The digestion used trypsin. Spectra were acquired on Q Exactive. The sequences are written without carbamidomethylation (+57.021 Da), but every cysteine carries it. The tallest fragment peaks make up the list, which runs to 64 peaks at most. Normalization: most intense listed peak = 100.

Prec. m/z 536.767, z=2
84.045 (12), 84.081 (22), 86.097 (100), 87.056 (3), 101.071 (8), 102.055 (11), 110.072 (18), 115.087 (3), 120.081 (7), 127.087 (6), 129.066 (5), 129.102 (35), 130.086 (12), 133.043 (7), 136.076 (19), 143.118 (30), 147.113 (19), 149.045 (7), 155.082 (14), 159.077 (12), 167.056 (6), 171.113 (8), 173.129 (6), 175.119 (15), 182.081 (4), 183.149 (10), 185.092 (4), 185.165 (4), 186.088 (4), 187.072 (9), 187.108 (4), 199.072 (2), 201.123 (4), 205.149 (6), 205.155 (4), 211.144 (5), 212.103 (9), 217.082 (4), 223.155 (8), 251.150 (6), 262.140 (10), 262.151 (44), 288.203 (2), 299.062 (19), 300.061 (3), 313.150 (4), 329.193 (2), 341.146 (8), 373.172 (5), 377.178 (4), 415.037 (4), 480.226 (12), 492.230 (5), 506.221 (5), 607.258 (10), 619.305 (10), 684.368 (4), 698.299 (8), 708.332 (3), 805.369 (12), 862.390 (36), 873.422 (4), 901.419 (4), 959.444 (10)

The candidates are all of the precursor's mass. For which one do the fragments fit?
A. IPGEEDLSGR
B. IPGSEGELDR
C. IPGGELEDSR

C fits best. Matching b and y ions: 6 for A, 6 for B and 10 for C.

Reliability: 0.99
What each peak is: 84.05 is E-18 immonium; 86.10 is L/I immonium; 102.06 is E immonium; 175.12 is y1; 183.15 is a2; 211.14 is b2; 212.10 is int(PGG); 262.15 is y2; 341.15 is int(PGGE); 377.18 is y3; 480.23 is y9^2; 506.22 is y4; 619.31 is y5; 805.37 is y7; 862.39 is y8; 959.44 is y9